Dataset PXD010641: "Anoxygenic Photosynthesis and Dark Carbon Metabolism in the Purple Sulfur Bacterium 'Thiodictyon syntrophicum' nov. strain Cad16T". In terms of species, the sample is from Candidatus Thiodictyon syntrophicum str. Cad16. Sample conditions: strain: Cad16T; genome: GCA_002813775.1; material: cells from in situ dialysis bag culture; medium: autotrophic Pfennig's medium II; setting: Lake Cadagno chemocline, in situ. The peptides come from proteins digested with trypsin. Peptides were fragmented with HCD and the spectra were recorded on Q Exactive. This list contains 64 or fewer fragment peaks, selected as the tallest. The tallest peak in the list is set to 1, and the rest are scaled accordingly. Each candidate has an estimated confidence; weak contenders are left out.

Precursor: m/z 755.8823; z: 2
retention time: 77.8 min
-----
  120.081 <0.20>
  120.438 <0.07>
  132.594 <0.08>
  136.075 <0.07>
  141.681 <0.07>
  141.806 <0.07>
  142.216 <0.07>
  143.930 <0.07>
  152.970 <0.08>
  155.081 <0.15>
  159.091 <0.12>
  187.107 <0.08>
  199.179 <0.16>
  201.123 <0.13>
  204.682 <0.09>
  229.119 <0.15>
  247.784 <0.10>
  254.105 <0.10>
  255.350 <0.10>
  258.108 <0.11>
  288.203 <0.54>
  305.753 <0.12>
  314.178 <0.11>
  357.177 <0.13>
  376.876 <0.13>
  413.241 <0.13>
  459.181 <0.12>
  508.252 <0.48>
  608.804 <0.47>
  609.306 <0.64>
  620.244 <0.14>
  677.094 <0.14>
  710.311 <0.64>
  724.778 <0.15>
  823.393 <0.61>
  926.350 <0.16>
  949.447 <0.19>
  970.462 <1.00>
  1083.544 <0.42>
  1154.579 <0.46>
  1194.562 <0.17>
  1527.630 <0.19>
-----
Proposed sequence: VEQALFLSDFGER (secure, 99%)
Modifications: none
Elemental formula: C68H103N17O22
Calculated monoisotopic mass: 1509.7464 Da
Mass error: +2.4 ppm
Explained intensity: 47%
Source protein: AB hydrolase-1 domain-containing protein (THSYN_26185, A0A2K8UG31)
Species: Candidatus Thiodictyon
Precursor neutral mass: 1509.750 Da
Order taken from the database: V1-E2, S8-D9, F10-R13
Matched peaks:
120.081  Imm-F
201.123  a2
229.119  b2
258.108  EQ internal
357.177  b3
508.252  y4
710.311  y6
823.393  y7
970.462  y8
1083.544  y9
1154.579  y10